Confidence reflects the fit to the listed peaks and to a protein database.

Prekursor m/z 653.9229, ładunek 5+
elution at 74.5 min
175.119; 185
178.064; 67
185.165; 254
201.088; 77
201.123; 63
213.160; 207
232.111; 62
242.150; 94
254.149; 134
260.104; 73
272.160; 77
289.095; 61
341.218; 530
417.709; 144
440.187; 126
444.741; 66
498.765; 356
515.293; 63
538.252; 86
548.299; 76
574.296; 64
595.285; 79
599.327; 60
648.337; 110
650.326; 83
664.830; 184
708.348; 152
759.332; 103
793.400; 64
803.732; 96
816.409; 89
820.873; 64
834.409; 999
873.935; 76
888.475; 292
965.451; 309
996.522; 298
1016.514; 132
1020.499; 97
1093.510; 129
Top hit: SGHGTPIPMTSHPC(cam)GPLSGVAEVPGDKSISHR (0.90)
Modified residues: carbamidomethylation on C14
Mass error: +0.4 ppm
Intensity explained: 24%
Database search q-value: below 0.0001
Neutral mass: 3264.578 Da
Order not fixed by the main ion series: S1-T5, P6-I7, P8-G15, P16-V20, A21-E22, P24-K27, S28-H31
Fragment ions:
498.765  y9(2+)
996.522  y9
175.119  y1
254.149  internal VPG
440.187  b5
648.337  y12(2+)
759.332  b15(2+)
650.326  b7
548.299  y10(2+)
599.327  y5

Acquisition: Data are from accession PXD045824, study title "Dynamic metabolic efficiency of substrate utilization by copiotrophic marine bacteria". Species listed for the study: Alteromonas macleodii and Ruegeria pomeroyi DSS-3. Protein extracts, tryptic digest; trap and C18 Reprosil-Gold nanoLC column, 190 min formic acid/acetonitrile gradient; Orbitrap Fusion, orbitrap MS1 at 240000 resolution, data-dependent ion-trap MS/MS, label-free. Sample conditions: strain: DSS-3; material: cells; medium: glucose + acetate. Protease: trypsin. Instrument used: Orbitrap Fusion.